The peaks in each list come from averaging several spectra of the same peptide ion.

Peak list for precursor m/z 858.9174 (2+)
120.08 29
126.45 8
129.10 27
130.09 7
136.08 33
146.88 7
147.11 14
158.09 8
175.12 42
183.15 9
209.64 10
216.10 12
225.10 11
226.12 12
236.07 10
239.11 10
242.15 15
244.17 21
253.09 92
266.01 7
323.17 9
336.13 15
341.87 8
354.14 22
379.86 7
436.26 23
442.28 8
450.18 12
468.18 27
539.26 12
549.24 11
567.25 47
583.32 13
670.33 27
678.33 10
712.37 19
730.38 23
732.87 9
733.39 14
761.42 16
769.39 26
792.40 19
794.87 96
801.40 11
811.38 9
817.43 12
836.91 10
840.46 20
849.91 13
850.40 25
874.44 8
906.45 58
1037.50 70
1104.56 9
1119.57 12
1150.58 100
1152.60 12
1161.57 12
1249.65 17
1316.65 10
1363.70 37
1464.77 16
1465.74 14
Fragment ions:
175.12  y1 +R
670.33  y5
769.39  y6 +V
906.45  y7 +H
1037.50  y8 +M
1150.58  y9 +L
1249.65  y10 +V
1363.70  y11 +N
1464.77  y12 +T
732.87  y12++
801.40  y13++ +H
253.09  b2 +DH
354.14  b3 +T
468.18  b4 +N
567.25  b5 +V
811.38  b7 +LM
158.09  y1-NH3
792.40  y13-H2O++
336.13  b3-H2O
450.18  b4-H2O
549.24  b5-H2O
225.10  a2
539.26  a5
849.91  parent-H2O++
850.40  parent-NH3++
216.10  internal-TN
239.11  internal-HT
120.08  F immonium
136.08  Y immonium
1465.74  y12 13C
Call: DHTNVLMHVQGYFR
ID confidence: 99%
Close rivals: nothing close
Modified residues: none; Backbone bonds with an ion: 10 of 13; Protein match: Uncharacterized protein YbgA (ybgA, P24252); Position in protein: 91-104

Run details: Sample species: Escherichia coli. The experiment used HCD for fragmentation.